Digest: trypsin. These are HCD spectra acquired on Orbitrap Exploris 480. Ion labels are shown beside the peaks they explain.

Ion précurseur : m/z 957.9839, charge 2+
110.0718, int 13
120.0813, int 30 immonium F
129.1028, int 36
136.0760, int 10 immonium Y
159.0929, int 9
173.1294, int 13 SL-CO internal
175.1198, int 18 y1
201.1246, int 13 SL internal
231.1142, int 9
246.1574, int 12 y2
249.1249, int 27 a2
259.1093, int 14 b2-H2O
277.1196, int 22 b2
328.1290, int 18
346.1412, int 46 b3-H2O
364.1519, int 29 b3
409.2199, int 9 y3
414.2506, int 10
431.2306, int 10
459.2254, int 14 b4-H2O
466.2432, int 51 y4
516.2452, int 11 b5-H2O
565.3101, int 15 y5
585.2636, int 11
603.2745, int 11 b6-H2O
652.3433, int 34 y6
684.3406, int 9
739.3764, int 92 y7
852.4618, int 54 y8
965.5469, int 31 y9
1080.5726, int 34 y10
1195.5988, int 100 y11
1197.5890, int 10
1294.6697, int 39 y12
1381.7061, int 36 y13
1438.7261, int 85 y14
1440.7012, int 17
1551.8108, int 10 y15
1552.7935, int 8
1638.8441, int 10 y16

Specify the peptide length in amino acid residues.
Its length is 18 residues.

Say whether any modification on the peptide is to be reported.
No, there is none to report.

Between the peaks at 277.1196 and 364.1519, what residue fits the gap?
A gap of 87.0323 fits serine (S), residue mass 87.0320.

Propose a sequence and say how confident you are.
EFSLGSVDDLLSSVGYAR (0.99)

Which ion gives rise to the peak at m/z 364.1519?
The peak at m/z 364.1519 is the ion b3, which here means the first 3 residues (EFS), charge 1+.